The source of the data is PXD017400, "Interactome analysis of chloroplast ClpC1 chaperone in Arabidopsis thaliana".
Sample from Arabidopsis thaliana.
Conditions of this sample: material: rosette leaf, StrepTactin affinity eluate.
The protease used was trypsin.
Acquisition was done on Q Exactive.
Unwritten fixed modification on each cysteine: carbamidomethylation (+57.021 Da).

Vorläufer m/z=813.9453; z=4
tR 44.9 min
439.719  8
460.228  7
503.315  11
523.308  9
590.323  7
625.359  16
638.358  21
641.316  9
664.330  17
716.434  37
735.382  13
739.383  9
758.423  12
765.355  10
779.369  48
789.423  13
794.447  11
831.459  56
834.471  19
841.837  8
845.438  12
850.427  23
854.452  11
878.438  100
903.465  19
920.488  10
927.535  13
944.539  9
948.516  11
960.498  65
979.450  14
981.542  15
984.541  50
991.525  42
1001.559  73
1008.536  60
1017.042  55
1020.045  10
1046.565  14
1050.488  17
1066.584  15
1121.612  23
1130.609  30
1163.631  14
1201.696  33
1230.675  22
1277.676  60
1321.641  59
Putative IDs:
1. VPTPNVSVVDLVINVEKKGLTAEDVNEAFR [fairly confident]
Molecular formula: C144H238N38O47
Explained intensity: 35%
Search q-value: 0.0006
Measured neutral mass: 3251.752 Da
Residues the ladder does not order: V1-V8, V9-D10, V15-E16, G19-T21, E23-D24, V25-R30
Labelled peaks: b6-H2O at 590.323 | y6 at 735.382 | y14^2 at 789.423 | b8 at 794.447 | y15-NH3^2 at 845.438 | y16^2 at 903.465 | y17^2 at 960.498 | y8 at 979.450 | b10-NH3 at 991.525 | b10 at 1008.536 | y18^2 at 1017.042 | y9 at 1050.488 | y19^2 at 1066.584 | b11 at 1121.612 | y12 at 1321.641